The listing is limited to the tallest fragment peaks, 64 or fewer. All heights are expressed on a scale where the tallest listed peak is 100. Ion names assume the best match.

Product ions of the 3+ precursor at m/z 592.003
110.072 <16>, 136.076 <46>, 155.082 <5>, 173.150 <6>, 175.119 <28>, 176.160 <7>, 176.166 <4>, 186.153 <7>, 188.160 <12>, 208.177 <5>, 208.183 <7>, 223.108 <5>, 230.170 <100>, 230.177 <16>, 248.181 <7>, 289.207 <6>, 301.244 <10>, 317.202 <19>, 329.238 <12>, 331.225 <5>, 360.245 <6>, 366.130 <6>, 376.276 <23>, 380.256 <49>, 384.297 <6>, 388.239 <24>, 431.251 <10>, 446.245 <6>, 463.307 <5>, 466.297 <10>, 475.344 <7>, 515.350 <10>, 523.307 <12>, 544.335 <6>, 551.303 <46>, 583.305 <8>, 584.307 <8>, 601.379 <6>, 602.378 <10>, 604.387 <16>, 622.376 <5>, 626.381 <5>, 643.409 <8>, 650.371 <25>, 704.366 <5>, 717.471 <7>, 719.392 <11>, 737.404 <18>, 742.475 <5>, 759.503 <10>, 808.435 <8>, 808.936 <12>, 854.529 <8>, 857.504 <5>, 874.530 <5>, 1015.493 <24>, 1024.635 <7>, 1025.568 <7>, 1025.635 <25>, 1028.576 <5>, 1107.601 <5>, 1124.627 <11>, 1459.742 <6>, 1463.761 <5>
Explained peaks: 136.076 (immonium Y); 175.119 (y1); 230.170 (cleaved tag); 289.207 (a1); 317.202 (b1); 360.245 (a2); 366.130 (int SYD); 380.256 (y4++); 388.239 (b2); 515.350 (y2-NH3); 523.307 (a3); 551.303 (b3); 622.376 (a4); 643.409 (y3-NH3); 650.371 (b4); 719.392 (b5-H2O); 737.404 (b5); 742.475 (y4-NH3); 759.503 (y4); 857.504 (y5-NH3); 874.530 (y5); 1015.493 (b7); 1107.601 (y7-NH3); 1124.627 (y7)
Peptide call: [TMT6plex]-SAYVSYDVQK[TMT6plex]R
Certainty: secure
Modifications: a TMT 6/10/11-plex tag on the N-terminus and a TMT 6/10/11-plex tag on K10 | Calculated mass: 1772.9827 Da | Matched intensity: 58% | Backbone bonds with an ion: 8 of 10 | Protein match: Transmembrane protein 106B (TMEM106B, Q9NUM4) | Taxon: Homo sapiens | Neutral mass: 1772.987 Da

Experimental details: The sample was prepared from Homo sapiens. The sample: run type: fraction series; material: cells; fraction: 5. Peptides were produced with trypsin as the protease. Fragmentation: HCD; instrument: Q Exactive HF.